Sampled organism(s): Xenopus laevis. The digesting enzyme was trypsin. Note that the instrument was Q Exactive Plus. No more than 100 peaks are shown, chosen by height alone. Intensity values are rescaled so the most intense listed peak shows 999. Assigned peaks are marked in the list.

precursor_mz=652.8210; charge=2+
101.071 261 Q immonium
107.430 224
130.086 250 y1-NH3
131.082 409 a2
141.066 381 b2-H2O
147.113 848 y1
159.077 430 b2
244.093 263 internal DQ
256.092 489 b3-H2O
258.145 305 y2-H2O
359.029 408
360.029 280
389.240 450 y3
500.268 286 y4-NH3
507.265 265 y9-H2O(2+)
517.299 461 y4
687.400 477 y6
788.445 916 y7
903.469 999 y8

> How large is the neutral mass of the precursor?
The value is 1303.627 Da, the product of (m/z − 1.00728) and 2.

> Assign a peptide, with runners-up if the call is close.
GTDQDTGIQLEK, probability 99%